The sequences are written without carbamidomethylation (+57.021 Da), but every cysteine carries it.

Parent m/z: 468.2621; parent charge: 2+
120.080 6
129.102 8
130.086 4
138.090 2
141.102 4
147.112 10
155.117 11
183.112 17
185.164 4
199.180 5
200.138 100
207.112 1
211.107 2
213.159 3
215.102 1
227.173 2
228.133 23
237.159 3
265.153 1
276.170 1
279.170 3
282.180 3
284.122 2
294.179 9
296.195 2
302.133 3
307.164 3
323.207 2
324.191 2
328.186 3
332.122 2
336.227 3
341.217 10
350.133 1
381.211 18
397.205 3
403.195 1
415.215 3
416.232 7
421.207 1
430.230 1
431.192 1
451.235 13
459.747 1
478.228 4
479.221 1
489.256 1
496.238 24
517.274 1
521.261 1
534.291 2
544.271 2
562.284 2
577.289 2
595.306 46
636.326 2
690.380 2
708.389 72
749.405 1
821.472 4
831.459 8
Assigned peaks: 147.112 -> y1 +K | 294.179 -> y2 +F | 381.211 -> y3 +S | 496.238 -> y4 +D | 595.306 -> y5 +V | 708.389 -> y6 +L | 821.472 -> y7 +L | 228.133 -> b2 +NL | 341.217 -> b3 +L | 129.102 -> y1-H2O | 130.086 -> y1-NH3 | 276.170 -> y2-H2O | 478.228 -> y4-H2O | 577.289 -> y5-H2O | 690.380 -> y6-H2O | 211.107 -> b2-NH3 | 323.207 -> b3-H2O | 324.191 -> b3-NH3 | 200.138 -> a2 | 459.747 -> precursor-NH3++ | 185.164 -> LV-CO internal | 199.180 -> LL-CO internal | 213.159 -> LV internal | 215.102 -> VD internal | 227.173 -> LL internal | 284.122 -> VDS-H2O internal | 302.133 -> VDS internal | 328.186 -> LVD internal | 332.122 -> DSF-H2O internal | 350.133 -> DSF internal | 415.215 -> LVDS internal | 120.080 -> imm(F)
Suggested sequence: NLLVDSFK - near certain
Molecular formula: C43H70N10O13 | Error: -2.9 ppm | Order taken from the database: none

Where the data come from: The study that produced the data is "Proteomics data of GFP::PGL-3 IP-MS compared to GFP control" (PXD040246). Derived from Caenorhabditis elegans. Experimental condition: material: embryos; treatment: heat stress (26 °C); extract: GFP-Trap immunoprecipitation. The peptides come from proteins digested with trypsin. The fragmentation method was HCD, and the measurements were made on Orbitrap Exploris 480.